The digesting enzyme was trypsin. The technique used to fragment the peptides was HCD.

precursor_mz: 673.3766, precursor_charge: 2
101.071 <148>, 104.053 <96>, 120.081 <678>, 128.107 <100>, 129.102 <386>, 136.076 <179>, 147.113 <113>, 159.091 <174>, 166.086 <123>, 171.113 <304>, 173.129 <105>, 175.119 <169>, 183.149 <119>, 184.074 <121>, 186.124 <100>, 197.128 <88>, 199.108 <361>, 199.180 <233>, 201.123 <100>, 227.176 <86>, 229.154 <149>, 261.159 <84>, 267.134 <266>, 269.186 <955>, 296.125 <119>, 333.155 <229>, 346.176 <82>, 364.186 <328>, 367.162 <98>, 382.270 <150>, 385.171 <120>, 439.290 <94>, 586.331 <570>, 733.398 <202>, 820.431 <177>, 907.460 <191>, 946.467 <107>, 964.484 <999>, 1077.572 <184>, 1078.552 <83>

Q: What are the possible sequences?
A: (ac)-ILIGSSFPLSGGR
Chance of being right: 99%

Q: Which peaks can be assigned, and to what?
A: 120.081 = imm(F), 128.107 = a1, 171.113 = internal-IG, 173.129 = internal-LS-28, 175.119 = y1, 199.180 = internal-LI-28, 201.123 = internal-LS, 227.176 = internal-LI, 269.186 = b2, 382.270 = b3, 439.290 = b4, 586.331 = y6, 733.398 = y7, 820.431 = y8, 907.460 = y9, 946.467 = y10-18, 964.484 = y10, 1077.572 = y11

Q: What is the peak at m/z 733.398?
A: m/z 733.398 is labelled y7, which refers to the last 7 residues (FPLSGGR), charge 1+.

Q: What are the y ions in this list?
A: y1, y6, y7, y8, y9, y10 and y11.

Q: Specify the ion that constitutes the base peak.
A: m/z 964.484, ion y10, the last 10 residues (GSSFPLSGGR), charge 1+.

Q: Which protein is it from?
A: Protein-arginine deiminase type-2 (PADI2, Q9Y2J8), residues 429 to 441.